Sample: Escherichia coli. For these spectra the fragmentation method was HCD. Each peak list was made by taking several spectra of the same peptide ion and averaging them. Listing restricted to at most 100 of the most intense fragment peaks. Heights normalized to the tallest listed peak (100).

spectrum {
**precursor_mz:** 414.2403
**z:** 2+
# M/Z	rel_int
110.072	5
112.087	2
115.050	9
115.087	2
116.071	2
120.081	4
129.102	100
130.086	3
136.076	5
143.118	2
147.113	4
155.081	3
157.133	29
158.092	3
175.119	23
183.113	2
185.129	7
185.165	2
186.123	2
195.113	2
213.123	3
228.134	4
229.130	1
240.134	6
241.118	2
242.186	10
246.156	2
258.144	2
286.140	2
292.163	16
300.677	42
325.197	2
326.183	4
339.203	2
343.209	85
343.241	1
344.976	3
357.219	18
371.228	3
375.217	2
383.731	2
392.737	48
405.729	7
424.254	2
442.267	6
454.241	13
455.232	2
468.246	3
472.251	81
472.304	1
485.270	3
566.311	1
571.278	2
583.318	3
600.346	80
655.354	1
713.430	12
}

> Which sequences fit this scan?
(carb)-ALKEPAR
ID confidence: very high

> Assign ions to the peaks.
immonium R-NH3 (112.087); b1 (115.050); y1-NH3 (158.092); y1 (175.119); b2 (228.134); y2-NH3 (229.130); internal KE-H2O (240.134); internal LK (242.186); y2 (246.156); internal KE (258.144); y5-NH3 2+ (292.163); y5 2+ (300.677); y3-H2O (325.197); y3-NH3 (326.183); b3-NH3 (339.203); y3 (343.209); y6 2+ (357.219); internal LKE (371.228); parent-NH3 2+ (405.729); y4-H2O (454.241); b4-NH3 (468.246); y4 (472.251); b4 (485.270); y5-NH3 (583.318); y5 (600.346); y6 (713.430)

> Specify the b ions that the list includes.
b1, b2 and b4.

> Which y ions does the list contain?
y1, y2, y3, y4, y5 and y6.